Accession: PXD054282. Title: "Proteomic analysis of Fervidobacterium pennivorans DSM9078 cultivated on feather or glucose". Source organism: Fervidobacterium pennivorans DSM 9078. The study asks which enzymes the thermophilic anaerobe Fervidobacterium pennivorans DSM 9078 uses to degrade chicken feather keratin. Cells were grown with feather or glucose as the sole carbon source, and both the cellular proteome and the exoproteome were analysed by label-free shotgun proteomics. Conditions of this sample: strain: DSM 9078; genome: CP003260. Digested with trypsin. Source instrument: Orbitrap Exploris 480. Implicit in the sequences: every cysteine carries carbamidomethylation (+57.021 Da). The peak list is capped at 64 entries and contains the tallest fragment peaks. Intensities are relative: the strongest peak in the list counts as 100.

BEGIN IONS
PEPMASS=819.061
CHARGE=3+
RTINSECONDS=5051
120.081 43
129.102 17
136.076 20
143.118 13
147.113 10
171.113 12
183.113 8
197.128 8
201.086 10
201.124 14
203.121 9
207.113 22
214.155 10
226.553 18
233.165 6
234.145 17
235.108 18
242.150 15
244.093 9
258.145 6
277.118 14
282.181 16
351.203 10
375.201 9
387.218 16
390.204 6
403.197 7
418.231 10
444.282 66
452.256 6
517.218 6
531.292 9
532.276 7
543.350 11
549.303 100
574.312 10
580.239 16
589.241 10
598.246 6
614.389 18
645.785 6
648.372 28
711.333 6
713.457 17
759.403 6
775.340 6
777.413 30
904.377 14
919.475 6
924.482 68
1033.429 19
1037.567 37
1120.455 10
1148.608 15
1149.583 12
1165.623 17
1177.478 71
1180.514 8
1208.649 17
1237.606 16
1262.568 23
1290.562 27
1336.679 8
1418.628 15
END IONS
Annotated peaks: 147.113 = y1; 351.203 = y3; 549.303 = y5; 648.372 = y6; 777.413 = y7; 924.482 = y8; 1037.567 = y9; 1165.623 = y10; 387.218 = b3; 775.340 = b6; 904.377 = b7; 1033.429 = b8; 517.218 = b8^2; 1120.455 = b9; 1177.478 = b10; 589.241 = b10^2; 1290.562 = b11; 645.785 = b11^2; 1418.628 = b12; 129.102 = y1-H2O; 531.292 = y5-H2O; 532.276 = y5-NH3; 759.403 = y7-H2O; 1148.608 = y10-NH3; 574.312 = y10-H2O^2; 580.239 = b10-H2O^2; 203.121 = a2; 1262.568 = a11; 143.118 = internal GI-CO; 171.113 = internal GI; 197.128 = internal VP; 214.155 = internal IQ-CO; 242.150 = internal IQ; 258.145 = internal SGI; 277.118 = internal FE; 390.204 = internal LFE; 403.197 = internal PTGF; 120.081 = Imm-F
Putative IDs:
* MVRPMCEESGIQLFEVPTGFK (confidence 99%)
Modifications: only the fixed ones; Monoisotopic mass: 2454.1746 Da; Matched intensity: 67%; Bond coverage: 14 of 20; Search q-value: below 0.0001; Protein match: Phosphomannomutase (Ferpe_0261, H9UA64); Organism: Fervidobacterium pennivorans; Measured neutral mass: 2454.161 Da